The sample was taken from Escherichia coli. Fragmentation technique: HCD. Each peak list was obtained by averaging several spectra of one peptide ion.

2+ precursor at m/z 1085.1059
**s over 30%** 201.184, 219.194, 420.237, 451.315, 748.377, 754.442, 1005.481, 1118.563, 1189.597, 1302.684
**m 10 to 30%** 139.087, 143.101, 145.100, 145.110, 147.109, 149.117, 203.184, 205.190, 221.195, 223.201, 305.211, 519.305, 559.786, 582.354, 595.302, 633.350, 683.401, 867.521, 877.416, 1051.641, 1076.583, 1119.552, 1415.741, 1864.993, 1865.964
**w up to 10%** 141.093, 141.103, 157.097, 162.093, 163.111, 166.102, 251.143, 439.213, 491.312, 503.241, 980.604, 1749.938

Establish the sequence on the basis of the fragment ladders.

Since the precursor at m/z 1085.1059 has charge 2+, its neutral mass is 2168.197 Da.

For the y series, read from the C-terminus and start from water plus a proton (19.018):
y1 451.315: +432.297 = K(+304.21)
y2 582.354: +131.039 = M
y3 683.401: +101.047 = T
y4 754.442: +71.041 = A
y5 867.521: +113.079 = L/I
y6 980.604: +113.083 = L/I
y7 1051.641: +71.037 = A
Final y -> MH+: 1117.56 = a stretch that the mass alone does not identify

With a proton (1.007) as the starting point, the b ladder from the N-terminus reads:
b1 420.237: +419.230 = D with the terminal +304.21
b2 519.305: +99.068 = V
b3 633.350: +114.045 = N
b4 748.377: +115.027 = D
b5 877.416: +129.039 = E
b6 1005.481: +128.065 = Q
b7 1118.563: +113.082 = L/I
b8 1189.597: +71.034 = A
b9 1302.684: +113.087 = L/I

The peptide in the match is [iTRAQ8plex]-DVNDEQLALIATMK[iTRAQ8plex], at 2168.197 Da by calculation. The ladders do not distinguish L from I.

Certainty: 99%
What each peak is: whole tag (305.211); b1 (420.237); y1 (451.315); a2 (491.312); b2 (519.305); y2 (582.354); b3 (633.350); y3 (683.401); b4 (748.377); y4 (754.442); y5 (867.521); b5 (877.416); y6 (980.604); b6 (1005.481); y7 (1051.641); precursor-NH3 2+ (1076.583); b7 (1118.563); b7 M+1 (1119.552); b8 (1189.597); b9 (1302.684); b10 (1415.741); y13 (1749.938)